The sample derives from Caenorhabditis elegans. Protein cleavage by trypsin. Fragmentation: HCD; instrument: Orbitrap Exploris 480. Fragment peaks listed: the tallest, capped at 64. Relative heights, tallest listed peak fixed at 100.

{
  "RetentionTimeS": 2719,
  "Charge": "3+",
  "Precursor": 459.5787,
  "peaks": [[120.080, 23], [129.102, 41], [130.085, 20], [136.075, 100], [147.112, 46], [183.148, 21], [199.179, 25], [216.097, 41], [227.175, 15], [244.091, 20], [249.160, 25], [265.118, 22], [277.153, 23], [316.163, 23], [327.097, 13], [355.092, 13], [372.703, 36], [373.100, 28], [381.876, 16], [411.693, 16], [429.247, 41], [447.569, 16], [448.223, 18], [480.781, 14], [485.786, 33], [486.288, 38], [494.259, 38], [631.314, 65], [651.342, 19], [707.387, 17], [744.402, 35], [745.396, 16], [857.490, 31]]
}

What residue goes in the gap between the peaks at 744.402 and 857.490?
The match is leucine or isoleucine (L/I): gap 113.088, residue mass 113.084.

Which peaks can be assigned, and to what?
147.112: y1 +K
494.259: y4 +AFE
631.314: y5 +H
316.163: y5 2+
744.402: y6 +L
372.703: y6 2+
857.490: y7 +L
429.247: y7 2+
485.786: y8 2+ +L
244.091: b2 +NE
129.102: y1-H2O
130.085: y1-NH3
216.097: a2
199.179: int. LL-CO
227.175: int. LL
249.160: int. YL-CO
277.153: int. YL
120.080: F immonium
136.075: Y immonium
486.288: y8 2+ isotope

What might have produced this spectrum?
NEYLLLHAFEK
Probability: 99%

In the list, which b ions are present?
b2.

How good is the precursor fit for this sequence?
Theory gives m/z 459.5785; the error is then +0.5 ppm.